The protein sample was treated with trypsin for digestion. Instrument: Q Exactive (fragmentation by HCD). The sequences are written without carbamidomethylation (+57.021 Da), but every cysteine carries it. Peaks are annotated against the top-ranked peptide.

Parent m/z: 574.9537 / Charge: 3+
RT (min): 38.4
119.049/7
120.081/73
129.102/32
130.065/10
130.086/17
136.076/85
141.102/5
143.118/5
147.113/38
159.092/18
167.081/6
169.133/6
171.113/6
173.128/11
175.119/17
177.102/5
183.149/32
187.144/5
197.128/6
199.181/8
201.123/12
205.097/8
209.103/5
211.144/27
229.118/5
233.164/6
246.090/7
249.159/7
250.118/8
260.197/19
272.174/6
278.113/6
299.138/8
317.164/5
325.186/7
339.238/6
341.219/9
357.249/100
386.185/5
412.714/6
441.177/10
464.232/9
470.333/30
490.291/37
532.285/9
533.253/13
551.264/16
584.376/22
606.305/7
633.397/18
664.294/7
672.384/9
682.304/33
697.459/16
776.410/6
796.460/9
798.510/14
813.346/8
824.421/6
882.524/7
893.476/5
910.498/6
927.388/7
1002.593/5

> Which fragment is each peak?
357.249 [y3]; 136.076 [Imm-Y]; 120.081 [Imm-F]; 147.113 [y1]; 682.304 [b6]; 129.102 [y1-H2O]; 183.149 [internal LP-CO]; 470.333 [y4]; 211.144 [internal LP]; 260.197 [y2]; 633.397 [y5]; 130.086 [y1-NH3]; 551.264 [b5]; 533.253 [b5-H2O]; 441.177 [internal NYY]; 796.460 [y6]; 464.232 [b4]; 250.118 [internal NY-CO]; 813.346 [b7]; 927.388 [b8]; 664.294 [b6-H2O]; 246.090 [internal MN]; 278.113 [internal NY]; 339.238 [y3-H2O]; 910.498 [y7]; 317.164 [b3]; 893.476 [y7-NH3]

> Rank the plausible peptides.
KGMFSMMNYYLPLK
Estimated confidence: confident

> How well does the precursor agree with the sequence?
Theoretical m/z 574.9521; mass error +2.9 ppm.

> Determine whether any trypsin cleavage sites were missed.
1, on the C-terminal side of K1.

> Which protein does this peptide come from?
Phosphoenolpyruvate carboxykinase (ATP) (pckA, A0A2N5PDV4, Mediterraneibacter gnavus), residues 206 to 219; number of other genes with the same peptide: 2.

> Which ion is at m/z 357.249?
The annotation at m/z 357.249 is y3, which stands for the last 3 residues (PLK), charge 1+.